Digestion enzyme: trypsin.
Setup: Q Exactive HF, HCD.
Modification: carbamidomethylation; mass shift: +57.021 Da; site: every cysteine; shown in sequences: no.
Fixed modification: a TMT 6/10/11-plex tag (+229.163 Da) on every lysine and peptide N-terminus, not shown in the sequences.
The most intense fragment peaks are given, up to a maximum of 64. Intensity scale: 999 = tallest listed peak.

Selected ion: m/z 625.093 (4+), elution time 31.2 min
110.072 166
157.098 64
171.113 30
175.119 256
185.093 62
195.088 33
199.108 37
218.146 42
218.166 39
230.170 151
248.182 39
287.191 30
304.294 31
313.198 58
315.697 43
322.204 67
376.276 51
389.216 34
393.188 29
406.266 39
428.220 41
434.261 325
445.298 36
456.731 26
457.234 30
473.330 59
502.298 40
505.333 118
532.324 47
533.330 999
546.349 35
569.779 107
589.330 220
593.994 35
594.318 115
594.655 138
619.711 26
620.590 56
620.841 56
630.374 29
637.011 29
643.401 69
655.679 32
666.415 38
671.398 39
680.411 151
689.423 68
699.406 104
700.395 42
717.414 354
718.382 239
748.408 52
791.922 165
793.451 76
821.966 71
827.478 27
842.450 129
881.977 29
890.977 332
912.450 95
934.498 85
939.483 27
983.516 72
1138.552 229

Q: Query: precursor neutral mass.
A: 2496.343 Da, calculated as (m/z − 1.00728) × 4.

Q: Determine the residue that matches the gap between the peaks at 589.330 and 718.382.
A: Gap: 129.052 | Match: glutamate (E) | Residue mass: 129.043

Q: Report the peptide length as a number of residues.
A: Residue count: 19.

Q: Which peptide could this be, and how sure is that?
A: GFVPSPTSKPEGHESLVDR
Match probability: 99%

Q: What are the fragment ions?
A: 110.072 -> immonium H; 157.098 -> PS-CO internal; 171.113 -> PT-CO internal; 175.119 -> y1; 185.093 -> PS internal; 195.088 -> GH internal; 199.108 -> PT internal; 230.170 -> tag ion; 287.191 -> b1; 389.216 -> y3; 406.266 -> a2; 428.220 -> y7++; 434.261 -> b2; 445.298 -> SK internal; 456.731 -> y8++; 502.298 -> y4; 505.333 -> a3; 533.330 -> b3; 546.349 -> TSK internal; 569.779 -> y10++; 589.330 -> y5; 593.994 -> b13+++; 594.318 -> y14+++; 594.655 -> y14+++ isotope; 620.590 -> parent-H2O++++; 620.841 -> parent-NH3++++; 630.374 -> b4; 637.011 -> b14+++; 643.401 -> PTSK internal; 655.679 -> y16+++; 671.398 -> b9-H2O++; 680.411 -> b9++; 689.423 -> a5; 699.406 -> b5-H2O; 717.414 -> b5; 718.382 -> y6; 748.408 -> y11++; 791.922 -> y12++; 793.451 -> b11++; 821.966 -> b12++; 827.478 -> PSPTSK internal; 842.450 -> y13++; 881.977 -> b13-NH3++; 890.977 -> y14++; 912.450 -> y8; 934.498 -> y15++; 1138.552 -> y10

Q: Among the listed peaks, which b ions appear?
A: b1, b2, b3, b4, b5, b9, b11, b12, b13 and b14.

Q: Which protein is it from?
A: Valine--tRNA ligase (Vars1, Q04462), residues 967 to 985; it is shared, with other genes numbering 1.